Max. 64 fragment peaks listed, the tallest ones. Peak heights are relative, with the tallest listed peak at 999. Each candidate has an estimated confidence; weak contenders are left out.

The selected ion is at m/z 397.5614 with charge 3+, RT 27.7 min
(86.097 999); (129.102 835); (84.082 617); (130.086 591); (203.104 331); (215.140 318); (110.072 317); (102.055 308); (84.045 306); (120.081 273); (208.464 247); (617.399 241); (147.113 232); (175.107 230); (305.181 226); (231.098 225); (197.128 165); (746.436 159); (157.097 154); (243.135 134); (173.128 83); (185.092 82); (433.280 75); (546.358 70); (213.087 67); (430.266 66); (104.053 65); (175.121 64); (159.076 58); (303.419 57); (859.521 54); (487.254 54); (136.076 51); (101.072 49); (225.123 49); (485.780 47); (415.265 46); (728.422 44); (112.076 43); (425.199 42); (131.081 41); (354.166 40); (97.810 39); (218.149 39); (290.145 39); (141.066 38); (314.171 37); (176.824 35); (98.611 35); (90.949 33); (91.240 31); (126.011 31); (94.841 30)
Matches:
1) TTELEALKGTK (confident)
Modified residues: none
Formula: C51H91N13O19
Calculated monoisotopic mass: 1189.6554 Da
Precursor error: +5.8 ppm
Organism: Felis catus
Measured neutral mass: 1189.662 Da
Peak labels:
84.045,imm. E-H2O
84.082,imm. K-NH3
86.097,imm. L/I
102.055,imm. E
129.102,y1-H2O
130.086,y1-NH3
131.081,internal-GT-CO
141.066,internal-GT-H2O
147.113,y1
159.076,internal-GT
175.107,a2
185.092,b2-H2O
203.104,b2
213.087,internal-TE-H2O
215.140,internal-EL-CO
225.123,internal-EL-H2O
231.098,internal-TE
243.135,internal-EL
305.181,y3
314.171,internal-LEA
415.265,y4-H2O
430.266,y8++
433.280,y4
485.780,y9-H2O++
546.358,y5
617.399,y6
728.422,y7-H2O
746.436,y7
859.521,y8

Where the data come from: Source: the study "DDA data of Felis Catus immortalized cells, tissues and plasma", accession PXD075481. Taxon: Felis catus. Sample details: material: brain tissue; health: healthy. The sample was digested using trypsin. MS/MS on Q Exactive HF, fragmentation by HCD.